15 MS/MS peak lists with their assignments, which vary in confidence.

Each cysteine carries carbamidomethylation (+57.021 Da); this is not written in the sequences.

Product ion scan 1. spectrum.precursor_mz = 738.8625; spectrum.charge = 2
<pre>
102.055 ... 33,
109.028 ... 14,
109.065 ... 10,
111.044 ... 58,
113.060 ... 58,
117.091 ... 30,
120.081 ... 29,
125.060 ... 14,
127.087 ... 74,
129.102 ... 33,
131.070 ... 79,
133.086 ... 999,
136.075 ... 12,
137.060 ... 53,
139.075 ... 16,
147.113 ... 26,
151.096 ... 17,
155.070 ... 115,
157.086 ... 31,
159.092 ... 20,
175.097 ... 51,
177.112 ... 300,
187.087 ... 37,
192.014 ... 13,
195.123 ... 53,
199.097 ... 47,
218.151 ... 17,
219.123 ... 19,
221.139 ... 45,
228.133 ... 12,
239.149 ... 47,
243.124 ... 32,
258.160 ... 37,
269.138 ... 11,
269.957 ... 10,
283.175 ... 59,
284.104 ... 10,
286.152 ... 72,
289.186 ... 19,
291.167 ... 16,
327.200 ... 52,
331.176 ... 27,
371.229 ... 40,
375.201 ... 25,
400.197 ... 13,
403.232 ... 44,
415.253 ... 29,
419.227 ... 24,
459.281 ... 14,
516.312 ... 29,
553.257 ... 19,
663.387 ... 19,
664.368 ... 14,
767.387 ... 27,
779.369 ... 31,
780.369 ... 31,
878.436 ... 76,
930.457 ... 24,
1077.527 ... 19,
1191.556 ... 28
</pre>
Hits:
  VWNFYTLFDSGK - fairly confident
Peak labels:
immonium F: 120.081
y1-H2O: 129.102
immonium Y: 136.075
y1: 147.113
immonium W: 159.092
a2: 258.160
b2: 286.152
y3: 291.167
y7-H2O²⁺: 375.201
b3: 400.197
y5: 553.257
y7: 767.387
y8: 930.457
y9: 1077.527
y10: 1191.556

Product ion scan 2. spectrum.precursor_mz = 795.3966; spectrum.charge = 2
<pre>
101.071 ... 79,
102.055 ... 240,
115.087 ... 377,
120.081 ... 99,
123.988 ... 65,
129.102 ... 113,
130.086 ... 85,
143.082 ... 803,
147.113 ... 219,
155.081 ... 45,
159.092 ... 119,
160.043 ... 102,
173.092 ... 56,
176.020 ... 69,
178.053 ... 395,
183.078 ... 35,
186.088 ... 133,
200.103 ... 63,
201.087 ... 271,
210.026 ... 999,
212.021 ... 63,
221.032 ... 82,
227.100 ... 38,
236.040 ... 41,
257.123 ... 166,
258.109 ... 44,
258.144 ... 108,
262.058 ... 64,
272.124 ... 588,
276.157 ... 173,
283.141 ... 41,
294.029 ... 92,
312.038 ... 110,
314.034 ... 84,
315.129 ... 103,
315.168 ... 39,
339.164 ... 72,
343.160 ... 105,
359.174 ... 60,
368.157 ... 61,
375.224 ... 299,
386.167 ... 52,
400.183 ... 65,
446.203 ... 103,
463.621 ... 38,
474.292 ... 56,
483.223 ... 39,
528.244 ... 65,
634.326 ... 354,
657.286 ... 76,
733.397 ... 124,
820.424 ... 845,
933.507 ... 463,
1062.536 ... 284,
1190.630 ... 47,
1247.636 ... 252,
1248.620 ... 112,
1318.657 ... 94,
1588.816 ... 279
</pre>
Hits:
  AAEAGQEISVCVVEK - confident
Peak labels:
immonium Q: 101.071
immonium E: 102.055
a2: 115.087
y1-H2O: 129.102
y1-NH3: 130.086
b2: 143.082
y1: 147.113
AE-CO internal: 173.092
AE-H2O internal: 183.078
GQ internal: 186.088
AE internal: 201.087
AGQ internal: 257.123
QE internal: 258.109
y2-H2O: 258.144
b3: 272.124
y2: 276.157
GQE internal: 315.129
a4: 315.168
b4: 343.160
VCV internal: 359.174
y3: 375.224
EAGQ internal: 386.167
b5: 400.183
y4: 474.292
b6: 528.244
y5: 634.326
b7: 657.286
y6: 733.397
y7: 820.424
y8: 933.507
y9: 1062.536
y10: 1190.630
y11: 1247.636
y12: 1318.657

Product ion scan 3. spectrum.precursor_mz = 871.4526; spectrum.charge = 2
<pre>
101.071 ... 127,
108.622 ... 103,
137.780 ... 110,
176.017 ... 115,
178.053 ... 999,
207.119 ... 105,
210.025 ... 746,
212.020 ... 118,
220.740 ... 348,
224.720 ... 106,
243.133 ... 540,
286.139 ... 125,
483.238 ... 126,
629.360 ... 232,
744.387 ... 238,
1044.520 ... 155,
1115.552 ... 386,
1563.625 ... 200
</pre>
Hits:
  LEVEGVASAAADGPSIGAK - fairly confident
Peak labels:
b2: 243.133
VEG internal: 286.139
y7: 629.360
y8: 744.387
y12: 1044.520
y13: 1115.552

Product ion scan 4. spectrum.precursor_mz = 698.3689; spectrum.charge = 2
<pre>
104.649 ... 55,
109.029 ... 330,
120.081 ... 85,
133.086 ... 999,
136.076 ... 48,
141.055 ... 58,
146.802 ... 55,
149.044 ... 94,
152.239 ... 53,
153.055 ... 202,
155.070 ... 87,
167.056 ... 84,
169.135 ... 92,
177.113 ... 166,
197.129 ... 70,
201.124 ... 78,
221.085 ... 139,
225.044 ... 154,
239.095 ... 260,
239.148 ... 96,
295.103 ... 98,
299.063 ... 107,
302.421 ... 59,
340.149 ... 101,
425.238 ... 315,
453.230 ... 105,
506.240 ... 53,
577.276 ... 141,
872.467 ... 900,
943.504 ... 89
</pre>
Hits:
  (pyro)-QLDIAPVVAEAMR - fairly confident
Peak labels:
a2: 197.129
b3: 340.149
a4: 425.238
b4: 453.230
y4: 506.240
y5: 577.276
y8: 872.467
y9: 943.504

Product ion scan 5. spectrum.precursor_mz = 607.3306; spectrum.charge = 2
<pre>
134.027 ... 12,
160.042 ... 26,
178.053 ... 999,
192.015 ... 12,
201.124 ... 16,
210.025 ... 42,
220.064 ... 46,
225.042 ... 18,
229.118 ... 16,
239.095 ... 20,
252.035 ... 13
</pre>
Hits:
  DIVASGTPLGQR - tentative
Peak labels:
a2: 201.124
b2: 229.118

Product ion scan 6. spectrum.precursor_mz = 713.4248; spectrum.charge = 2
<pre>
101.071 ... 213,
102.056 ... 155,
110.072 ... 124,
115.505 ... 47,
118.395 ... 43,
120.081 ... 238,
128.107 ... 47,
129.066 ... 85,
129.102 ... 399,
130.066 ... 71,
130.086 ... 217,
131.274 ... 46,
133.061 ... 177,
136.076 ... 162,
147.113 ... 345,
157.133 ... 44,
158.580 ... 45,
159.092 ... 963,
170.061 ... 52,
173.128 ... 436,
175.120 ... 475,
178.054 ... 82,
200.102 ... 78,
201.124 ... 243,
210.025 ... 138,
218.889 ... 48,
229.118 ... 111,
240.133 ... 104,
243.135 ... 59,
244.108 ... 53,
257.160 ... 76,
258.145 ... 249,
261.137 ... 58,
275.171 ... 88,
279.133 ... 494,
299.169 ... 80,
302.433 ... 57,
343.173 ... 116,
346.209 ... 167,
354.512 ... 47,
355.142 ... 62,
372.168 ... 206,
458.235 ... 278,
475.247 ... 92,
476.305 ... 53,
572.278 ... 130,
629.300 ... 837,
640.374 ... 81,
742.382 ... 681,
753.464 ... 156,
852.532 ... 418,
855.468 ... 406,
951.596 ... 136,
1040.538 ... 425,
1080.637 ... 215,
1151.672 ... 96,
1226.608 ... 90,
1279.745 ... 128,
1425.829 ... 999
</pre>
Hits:
  RADLIALVVEAQK - confident
Peak labels:
immonium Q: 101.071
immonium E: 102.056
y1-H2O: 129.102
y1-NH3: 130.086
y1: 147.113
y2-H2O: 257.160
y2-NH3: 258.145
y2: 275.171
b3: 343.173
y3: 346.209
y4: 475.247
b9²⁺: 476.305
b6: 640.374
b7: 753.464
b8: 852.532
b9: 951.596
b10: 1080.637
b11: 1151.672
b12: 1279.745

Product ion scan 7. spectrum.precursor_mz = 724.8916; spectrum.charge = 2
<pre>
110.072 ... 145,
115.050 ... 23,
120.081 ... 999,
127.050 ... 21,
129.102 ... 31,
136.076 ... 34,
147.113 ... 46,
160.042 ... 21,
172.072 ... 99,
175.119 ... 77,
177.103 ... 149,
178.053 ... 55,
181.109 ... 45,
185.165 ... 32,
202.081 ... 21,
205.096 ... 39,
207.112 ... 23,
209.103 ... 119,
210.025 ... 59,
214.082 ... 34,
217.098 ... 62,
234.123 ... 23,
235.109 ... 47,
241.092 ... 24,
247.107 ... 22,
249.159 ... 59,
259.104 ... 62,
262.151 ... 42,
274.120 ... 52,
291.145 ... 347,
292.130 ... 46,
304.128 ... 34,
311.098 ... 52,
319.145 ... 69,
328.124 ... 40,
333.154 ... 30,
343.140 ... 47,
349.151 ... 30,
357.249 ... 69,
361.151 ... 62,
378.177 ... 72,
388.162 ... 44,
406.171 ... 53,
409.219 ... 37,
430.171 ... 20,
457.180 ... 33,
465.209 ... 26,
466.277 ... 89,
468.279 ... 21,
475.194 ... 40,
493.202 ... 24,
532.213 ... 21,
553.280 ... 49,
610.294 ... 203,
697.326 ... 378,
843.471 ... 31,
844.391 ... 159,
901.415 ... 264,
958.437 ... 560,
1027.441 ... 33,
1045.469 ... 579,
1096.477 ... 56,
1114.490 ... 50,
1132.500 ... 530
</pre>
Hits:
  HAQGEVLLDEPLK - fairly confident
Peak labels:
immonium H: 110.072
y1-H2O: 129.102
y1: 147.113
a2: 181.109
b2: 209.103
b3-H2O: 319.145
y3: 357.249
y4-H2O: 468.279

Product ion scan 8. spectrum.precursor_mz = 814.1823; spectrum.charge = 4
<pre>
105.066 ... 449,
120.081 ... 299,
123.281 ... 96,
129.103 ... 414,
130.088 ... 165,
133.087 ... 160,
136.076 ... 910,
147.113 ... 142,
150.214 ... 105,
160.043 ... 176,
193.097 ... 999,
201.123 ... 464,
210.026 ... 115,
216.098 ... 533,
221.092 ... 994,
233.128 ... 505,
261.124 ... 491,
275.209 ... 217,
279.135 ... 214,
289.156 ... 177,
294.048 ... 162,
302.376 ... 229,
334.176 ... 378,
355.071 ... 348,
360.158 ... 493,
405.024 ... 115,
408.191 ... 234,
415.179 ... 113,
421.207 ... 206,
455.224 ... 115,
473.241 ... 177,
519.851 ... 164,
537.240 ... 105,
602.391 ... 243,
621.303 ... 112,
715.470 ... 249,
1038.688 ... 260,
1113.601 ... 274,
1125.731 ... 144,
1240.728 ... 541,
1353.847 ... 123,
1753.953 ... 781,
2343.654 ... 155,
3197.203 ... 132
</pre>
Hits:
  GYLSPYFVNKPDTM(ox)AAELDSPLLLLVDKK - fairly confident
Peak labels:
immonium F: 120.081
y1-H2O: 129.103
y1-NH3: 130.088
immonium Y: 136.076
y1: 147.113
a2: 193.097
LS internal: 201.123
b2: 221.092
PY-CO internal: 233.128
PY internal: 261.124
y2: 275.209
b3: 334.176
PYF internal: 408.191
b4: 421.207
NKPD internal: 455.224
y9²⁺: 519.851
y5: 602.391
PYFVN internal: 621.303
y6: 715.470
y9: 1038.688
y10: 1125.731
y11: 1240.728
y12: 1353.847
y16-H2O: 1753.953

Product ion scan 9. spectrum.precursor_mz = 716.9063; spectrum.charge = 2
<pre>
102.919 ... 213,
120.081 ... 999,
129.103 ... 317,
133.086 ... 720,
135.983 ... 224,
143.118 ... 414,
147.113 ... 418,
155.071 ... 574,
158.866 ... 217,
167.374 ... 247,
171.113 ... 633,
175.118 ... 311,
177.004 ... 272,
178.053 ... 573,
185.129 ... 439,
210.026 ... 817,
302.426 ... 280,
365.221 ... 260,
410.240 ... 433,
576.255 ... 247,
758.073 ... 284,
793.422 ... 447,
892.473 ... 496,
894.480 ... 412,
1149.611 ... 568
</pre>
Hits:
  LGLGSLVDLAEFAK - fairly confident
Peak labels:
immonium F: 120.081
y1-H2O: 129.103
a2: 143.118
y1: 147.113
b2: 171.113
LA internal: 185.129
y3: 365.221
b5-H2O: 410.240
y7: 793.422
y8: 892.473
y11: 1149.611

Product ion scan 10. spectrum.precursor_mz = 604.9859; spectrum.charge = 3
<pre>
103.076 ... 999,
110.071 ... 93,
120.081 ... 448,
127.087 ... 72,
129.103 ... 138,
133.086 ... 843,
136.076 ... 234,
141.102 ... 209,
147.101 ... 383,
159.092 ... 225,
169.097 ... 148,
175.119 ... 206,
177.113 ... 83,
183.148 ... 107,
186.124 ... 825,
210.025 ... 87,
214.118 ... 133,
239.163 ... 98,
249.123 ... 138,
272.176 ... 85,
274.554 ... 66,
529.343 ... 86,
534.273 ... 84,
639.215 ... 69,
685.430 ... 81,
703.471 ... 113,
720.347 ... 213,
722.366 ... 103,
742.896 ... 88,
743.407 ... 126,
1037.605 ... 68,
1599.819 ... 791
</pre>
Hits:
  NVDLSRPTPLWMVER - fairly confident
Peak labels:
immonium W: 159.092
y1: 175.119
a2: 186.124
b2: 214.118
y4: 534.273
y5: 720.347
y12²⁺: 742.896
y13: 1599.819

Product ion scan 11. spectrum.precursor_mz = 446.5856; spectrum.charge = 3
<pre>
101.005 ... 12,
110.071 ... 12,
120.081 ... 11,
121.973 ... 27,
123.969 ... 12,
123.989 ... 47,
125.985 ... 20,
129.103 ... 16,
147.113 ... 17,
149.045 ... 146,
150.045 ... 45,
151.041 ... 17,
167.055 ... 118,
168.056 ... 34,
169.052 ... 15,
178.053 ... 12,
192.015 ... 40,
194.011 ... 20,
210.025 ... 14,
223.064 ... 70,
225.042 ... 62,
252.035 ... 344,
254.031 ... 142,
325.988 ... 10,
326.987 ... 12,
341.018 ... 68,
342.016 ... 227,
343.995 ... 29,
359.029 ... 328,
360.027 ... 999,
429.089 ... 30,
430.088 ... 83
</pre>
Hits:
  IQALHDVSVEVK - tentative
Peak labels:
immonium H: 110.071
y1-H2O: 129.103
y1: 147.113

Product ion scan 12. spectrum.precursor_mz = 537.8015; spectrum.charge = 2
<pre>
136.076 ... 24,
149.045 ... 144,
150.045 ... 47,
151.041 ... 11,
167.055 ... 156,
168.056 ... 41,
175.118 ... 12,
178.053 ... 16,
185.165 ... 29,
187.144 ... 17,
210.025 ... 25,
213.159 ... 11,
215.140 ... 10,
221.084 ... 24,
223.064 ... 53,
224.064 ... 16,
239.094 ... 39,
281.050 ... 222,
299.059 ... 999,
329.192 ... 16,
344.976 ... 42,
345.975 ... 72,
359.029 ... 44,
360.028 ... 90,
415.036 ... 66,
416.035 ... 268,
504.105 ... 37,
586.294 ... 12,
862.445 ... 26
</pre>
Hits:
  LVYLQEPGR - fairly confident
Peak labels:
immonium Y: 136.076
y1: 175.118
a2: 185.165
b2: 213.159
y3: 329.192
y5: 586.294
y7: 862.445

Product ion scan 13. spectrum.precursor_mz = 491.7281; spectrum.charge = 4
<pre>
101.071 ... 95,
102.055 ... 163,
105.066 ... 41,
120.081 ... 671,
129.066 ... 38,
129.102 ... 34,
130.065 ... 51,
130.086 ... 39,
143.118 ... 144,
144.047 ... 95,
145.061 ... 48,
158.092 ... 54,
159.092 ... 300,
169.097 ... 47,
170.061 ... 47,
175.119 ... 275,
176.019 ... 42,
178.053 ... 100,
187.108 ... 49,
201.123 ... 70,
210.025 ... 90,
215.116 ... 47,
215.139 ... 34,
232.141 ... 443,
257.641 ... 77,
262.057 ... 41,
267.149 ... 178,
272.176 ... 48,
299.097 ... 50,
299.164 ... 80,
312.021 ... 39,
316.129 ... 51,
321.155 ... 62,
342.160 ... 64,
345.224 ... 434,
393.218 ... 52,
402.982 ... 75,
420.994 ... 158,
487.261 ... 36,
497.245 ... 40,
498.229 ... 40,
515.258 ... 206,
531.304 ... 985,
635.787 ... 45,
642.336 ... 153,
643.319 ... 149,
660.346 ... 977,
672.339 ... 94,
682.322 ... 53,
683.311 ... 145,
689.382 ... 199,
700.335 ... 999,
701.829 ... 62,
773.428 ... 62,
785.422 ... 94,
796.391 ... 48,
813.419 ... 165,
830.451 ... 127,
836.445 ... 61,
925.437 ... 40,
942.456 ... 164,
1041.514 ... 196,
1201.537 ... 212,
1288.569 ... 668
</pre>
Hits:
  VDGSGFLSCSELDRHER - fairly confident
Peak labels:
immonium E: 102.055
immonium F: 120.081
y1-NH3: 158.092
y1: 175.119
a2: 187.108
y4²⁺: 299.164
y10-H2O²⁺: 635.787
y8: 1041.514
y9: 1201.537
y10: 1288.569

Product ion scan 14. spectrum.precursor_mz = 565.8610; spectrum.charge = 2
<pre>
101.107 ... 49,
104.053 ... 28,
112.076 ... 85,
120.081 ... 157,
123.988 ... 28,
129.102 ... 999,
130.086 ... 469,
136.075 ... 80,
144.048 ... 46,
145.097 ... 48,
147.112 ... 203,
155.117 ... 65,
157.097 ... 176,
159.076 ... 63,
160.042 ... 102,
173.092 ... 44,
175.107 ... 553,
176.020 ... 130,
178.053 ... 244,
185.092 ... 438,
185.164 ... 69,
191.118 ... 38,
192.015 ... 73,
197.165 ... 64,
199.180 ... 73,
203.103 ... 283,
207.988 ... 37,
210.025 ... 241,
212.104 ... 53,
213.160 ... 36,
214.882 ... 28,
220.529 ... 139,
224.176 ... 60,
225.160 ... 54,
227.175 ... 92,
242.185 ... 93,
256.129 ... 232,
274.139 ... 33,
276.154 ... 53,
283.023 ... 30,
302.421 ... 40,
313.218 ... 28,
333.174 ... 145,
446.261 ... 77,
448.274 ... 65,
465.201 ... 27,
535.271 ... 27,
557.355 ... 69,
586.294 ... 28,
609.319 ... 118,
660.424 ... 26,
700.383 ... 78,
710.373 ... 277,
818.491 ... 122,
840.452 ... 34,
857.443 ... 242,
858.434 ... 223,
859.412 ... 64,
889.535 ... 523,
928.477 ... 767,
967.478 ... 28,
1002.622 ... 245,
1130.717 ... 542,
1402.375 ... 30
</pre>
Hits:
  KLASAVLSTLK - confident
Peak labels:
a1: 101.107
y1-H2O: 129.102
y1-NH3: 130.086
y1: 147.112
b2-H2O: 224.176
b2-NH3: 225.160
b2: 242.185
b3: 313.218
y4: 448.274
prec-NH3²⁺: 557.355
y6: 660.424
y8: 818.491
y9: 889.535
y10: 1002.622

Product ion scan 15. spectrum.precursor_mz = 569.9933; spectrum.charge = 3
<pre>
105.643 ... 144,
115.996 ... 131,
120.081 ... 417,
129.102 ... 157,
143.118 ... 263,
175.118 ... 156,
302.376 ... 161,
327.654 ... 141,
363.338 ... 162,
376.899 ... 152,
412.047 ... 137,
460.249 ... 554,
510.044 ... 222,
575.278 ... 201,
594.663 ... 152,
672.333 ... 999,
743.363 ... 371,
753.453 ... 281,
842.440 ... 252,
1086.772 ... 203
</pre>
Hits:
  VAAELGLVLVAPDTSPR - fairly confident
Peak labels:
a2: 143.118
y1: 175.118
y4: 460.249
y5: 575.278
y6: 672.333
y7: 743.363
b8: 753.453
y8: 842.440

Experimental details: Proteolysis: trypsin. Instrument for these spectra: Orbitrap Fusion. Peaks come from MaxQuant's processed lists, in which most multiply charged fragments are given as 1+.